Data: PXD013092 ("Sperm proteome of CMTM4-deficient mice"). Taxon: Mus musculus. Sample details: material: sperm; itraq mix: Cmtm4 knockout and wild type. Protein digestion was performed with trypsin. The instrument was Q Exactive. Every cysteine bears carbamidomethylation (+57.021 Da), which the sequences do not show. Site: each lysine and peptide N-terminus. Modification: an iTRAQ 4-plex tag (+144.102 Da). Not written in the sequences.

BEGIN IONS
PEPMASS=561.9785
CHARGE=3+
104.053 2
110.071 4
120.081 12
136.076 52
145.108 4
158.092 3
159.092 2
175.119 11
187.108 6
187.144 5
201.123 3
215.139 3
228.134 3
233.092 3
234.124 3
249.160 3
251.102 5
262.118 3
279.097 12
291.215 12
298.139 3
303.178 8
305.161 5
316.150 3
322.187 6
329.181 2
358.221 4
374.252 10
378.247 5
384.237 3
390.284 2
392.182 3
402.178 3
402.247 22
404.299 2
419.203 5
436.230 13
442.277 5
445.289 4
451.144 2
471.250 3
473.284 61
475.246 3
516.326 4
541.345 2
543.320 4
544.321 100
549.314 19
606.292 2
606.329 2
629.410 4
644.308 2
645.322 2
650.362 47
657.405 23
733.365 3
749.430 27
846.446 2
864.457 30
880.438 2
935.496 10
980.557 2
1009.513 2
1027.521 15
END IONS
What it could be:
1) GTVAAIYDVTLNFR, 99%
Precursor error: +1.4 ppm
Intensity explained: 87%
Precursor neutral mass: 1682.914 Da
Stretches of unproven order: G1-T2
Peak identities: 175.119 y1+; 322.187 y2+; 436.230 y3+; 549.314 y4+; 650.362 y5+; 749.430 y6+; 864.457 y7+; 1027.521 y8+; 606.329 y10++; 303.178 b2+; 402.247 b3+; 473.284 b4+; 544.321 b5+; 657.405 b6+; 935.496 b8+; 158.092 y1-NH3+; 305.161 y2-NH3+; 419.203 y3-NH3+; 846.446 y7-H2O+; 1009.513 y8-H2O+; 384.237 b3-H2O+; 374.252 a3+; 445.289 a4+; 516.326 a5+; 629.410 a6+; 187.144 internal TL-CO; 201.123 internal TV; 215.139 internal TL; 228.134 internal LN; 234.124 internal NF-CO; 251.102 internal YD-CO; 262.118 internal NF; 279.097 internal YD; 298.139 internal DVT-H2O; 316.150 internal DVT; 329.181 internal TLN; 392.182 internal IYD; 120.081 immonium F; 136.076 immonium Y; 145.108 whole tag